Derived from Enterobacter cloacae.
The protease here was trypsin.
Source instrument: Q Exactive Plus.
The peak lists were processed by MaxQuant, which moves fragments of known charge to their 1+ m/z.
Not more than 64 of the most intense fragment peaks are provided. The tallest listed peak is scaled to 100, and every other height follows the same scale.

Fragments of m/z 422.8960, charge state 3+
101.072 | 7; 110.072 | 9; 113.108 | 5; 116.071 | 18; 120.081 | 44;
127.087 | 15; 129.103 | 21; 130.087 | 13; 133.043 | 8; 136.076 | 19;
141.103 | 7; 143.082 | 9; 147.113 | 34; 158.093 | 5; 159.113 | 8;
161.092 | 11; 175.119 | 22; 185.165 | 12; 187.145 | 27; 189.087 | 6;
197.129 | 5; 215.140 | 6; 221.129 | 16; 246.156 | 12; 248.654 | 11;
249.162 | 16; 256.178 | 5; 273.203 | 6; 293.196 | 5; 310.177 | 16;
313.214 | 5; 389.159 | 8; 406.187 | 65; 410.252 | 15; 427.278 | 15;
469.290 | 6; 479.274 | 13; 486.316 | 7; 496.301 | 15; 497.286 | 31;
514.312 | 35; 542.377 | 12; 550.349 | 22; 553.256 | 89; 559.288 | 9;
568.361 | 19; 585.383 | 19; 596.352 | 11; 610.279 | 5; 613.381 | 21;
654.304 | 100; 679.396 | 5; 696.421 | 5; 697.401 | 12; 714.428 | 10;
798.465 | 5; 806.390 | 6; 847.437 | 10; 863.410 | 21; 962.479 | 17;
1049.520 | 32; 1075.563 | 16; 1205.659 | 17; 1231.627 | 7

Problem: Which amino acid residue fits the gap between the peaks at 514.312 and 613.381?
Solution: The residue mass of valine (V) is 99.068, which matches the gap of 99.069.

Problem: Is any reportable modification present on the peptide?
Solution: Yes, report carbamylation on K3 and carbamidomethylation on C8.

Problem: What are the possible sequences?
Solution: RVK(+43.01)SVTFC(+57.02)AR (prob. 90%)

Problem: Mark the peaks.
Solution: 175.119 = y(1), 246.156 = y(2), 406.187 = y(3), 553.256 = y(4), 654.304 = y(5), 256.178 = b(2), 427.278 = b(3), 514.312 = b(4), 613.381 = b(5), 714.428 = b(6), 158.093 = y(1)-NH3, 389.159 = y(3)-NH3, 410.252 = b(3)-NH3, 496.301 = b(4)-H2O, 497.286 = b(4)-NH3, 248.654 = b(4)-H2O++, 596.352 = b(5)-NH3, 696.421 = b(6)-H2O, 697.401 = b(6)-NH3, 486.316 = a(4), 585.383 = a(5), 120.081 = imm(F), 133.043 = imm(C(cam))

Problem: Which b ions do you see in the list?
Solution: b2, b3, b4, b5 and b6.

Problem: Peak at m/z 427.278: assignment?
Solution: Peak m/z 427.278 -> b(3): the first 3 residues (RVK), charge 1+.

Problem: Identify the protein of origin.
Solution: Phosphate acetyltransferase (DN595_02365, A0AB37VNK8), residues 252 to 261 (not unique: other genes encoding it, 8).

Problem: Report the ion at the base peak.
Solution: That peak, m/z 654.304, is y(5): the last 5 residues (TFCAR), charge 1+.